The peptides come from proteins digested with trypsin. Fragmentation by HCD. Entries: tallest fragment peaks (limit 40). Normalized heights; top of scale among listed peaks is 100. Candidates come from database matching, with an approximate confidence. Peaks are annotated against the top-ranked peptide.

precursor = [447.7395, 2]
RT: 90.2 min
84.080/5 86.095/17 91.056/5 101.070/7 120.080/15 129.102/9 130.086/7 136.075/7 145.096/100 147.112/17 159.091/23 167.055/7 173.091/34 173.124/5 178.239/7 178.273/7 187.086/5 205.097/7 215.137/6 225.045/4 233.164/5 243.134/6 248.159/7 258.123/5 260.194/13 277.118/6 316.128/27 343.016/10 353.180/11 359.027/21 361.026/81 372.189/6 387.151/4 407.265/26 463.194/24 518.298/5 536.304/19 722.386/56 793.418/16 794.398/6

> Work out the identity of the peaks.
{"y1": 147.112, "y2": 260.194, "y3": 407.265, "y4": 536.304, "y5": 722.386, "y6": 793.418, "b2": 173.091, "y1-H2O": 129.102, "y1-NH3": 130.086, "y4-H2O": 518.298, "y5-NH3(2+)": 353.180, "a2": 145.096, "int. AW": 258.123, "int. EF": 277.118, "int. WE": 316.128, "int. WEF": 463.194, "immonium K-NH3": 84.080, "immonium L/I": 86.095, "immonium F": 120.080, "immonium W": 159.091}

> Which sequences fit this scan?
- TAWEFLK, 99%

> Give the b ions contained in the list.
b2.